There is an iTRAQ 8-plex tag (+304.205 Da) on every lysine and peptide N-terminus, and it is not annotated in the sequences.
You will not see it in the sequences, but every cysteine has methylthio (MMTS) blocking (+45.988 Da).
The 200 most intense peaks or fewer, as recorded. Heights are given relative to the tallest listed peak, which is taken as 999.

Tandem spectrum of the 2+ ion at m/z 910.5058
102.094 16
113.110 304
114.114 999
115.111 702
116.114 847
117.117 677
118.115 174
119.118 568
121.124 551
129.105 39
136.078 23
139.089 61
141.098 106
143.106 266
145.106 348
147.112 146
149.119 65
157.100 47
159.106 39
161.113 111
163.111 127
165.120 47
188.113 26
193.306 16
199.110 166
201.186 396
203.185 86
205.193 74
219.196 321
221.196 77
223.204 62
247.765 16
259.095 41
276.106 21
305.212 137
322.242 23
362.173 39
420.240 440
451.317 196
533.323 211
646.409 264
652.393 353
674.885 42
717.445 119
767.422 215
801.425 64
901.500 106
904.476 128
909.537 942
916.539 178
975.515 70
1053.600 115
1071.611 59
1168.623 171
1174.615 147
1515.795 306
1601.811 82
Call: DLIAQAHN[Deamidated]GSGK, 99%
Mods: deamidation on N8 | Molecular formula: C64[13C]14H130N22[15N]2O25 | Precursor error: -4.3 ppm | Intensity explained: 59% | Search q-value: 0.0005 | Order not shown by the fragments: G9-G11
Annotated peaks: 113.110 is reporter ion; 114.114 is reporter ion; 115.111 is reporter ion; 116.114 is reporter ion; 117.117 is reporter ion; 118.115 is reporter ion; 119.118 is reporter ion; 305.212 is cleaved tag; 420.240 is b1; 451.317 is y1; 533.323 is b2; 646.409 is b3; 652.393 is y4; 717.445 is b4; 767.422 is y5; 901.500 is prec-H2O²⁺; 904.476 is y6; 916.539 is b6; 975.515 is y7; 1053.600 is b7; 1168.623 is b8; 1174.615 is y9

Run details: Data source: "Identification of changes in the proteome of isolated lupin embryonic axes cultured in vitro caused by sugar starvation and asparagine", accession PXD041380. The study's record names Lupinus albus and Lupinus mutabilis. Axes ground in liquid nitrogen, Tris buffer extraction, TCA/acetone precipitation, FASP digestion, iTRAQ 8plex labelling, pooled, high-pH reversed-phase fractionation (25 fractions), LC-MS/MS on Q Exactive. The sample: material: embryonic axes; time: 96 h in vitro culture; medium: Heller medium. The peptides come from proteins digested with trypsin. Acquisition instrument: Q Exactive.